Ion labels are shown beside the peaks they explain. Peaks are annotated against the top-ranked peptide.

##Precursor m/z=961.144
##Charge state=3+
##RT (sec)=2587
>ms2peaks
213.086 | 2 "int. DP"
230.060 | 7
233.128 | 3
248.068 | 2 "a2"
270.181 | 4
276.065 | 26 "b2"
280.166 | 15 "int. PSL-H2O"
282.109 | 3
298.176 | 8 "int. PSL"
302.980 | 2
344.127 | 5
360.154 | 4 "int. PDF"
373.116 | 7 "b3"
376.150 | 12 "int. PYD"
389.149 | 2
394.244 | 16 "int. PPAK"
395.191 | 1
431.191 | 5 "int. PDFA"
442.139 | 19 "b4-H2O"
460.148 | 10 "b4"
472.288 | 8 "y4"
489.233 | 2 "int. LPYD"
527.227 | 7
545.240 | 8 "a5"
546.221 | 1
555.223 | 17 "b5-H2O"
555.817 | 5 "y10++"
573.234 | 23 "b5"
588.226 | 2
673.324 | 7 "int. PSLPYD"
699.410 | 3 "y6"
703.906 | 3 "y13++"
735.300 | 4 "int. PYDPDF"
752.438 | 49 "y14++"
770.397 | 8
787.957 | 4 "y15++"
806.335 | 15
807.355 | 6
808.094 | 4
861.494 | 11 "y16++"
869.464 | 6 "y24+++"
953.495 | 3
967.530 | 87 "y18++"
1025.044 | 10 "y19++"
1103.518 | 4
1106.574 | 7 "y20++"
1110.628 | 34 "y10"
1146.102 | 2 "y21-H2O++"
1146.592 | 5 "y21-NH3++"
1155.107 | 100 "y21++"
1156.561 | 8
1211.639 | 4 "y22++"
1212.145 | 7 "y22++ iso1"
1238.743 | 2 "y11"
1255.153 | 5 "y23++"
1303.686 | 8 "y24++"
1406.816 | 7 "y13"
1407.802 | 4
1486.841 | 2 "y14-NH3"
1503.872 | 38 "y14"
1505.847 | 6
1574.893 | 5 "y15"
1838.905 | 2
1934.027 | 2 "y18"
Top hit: C(+57.02)DPSLPYDPDFAPPAKPGKEQVPISR
P(correct): 0.99
Calculated monoisotopic mass: 2880.4116 Da | Intensity explained: 86% | Cleavages seen: 15 of 25 | Protein match: Valine--tRNA ligase (valS, Q0RP11) | Position in protein: 120-145 | Organism: Frankia alni | Measured neutral mass: 2880.410 Da | Residues the ladder does not order: C1-D2, P9-D10, P14-A15, P17-E20, Q21-V22, P23-R26

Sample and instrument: Species of origin: Frankia alni ACN14a. Experimental condition: strain: ACN14a. Digested with trypsin. MS/MS acquired on Q Exactive.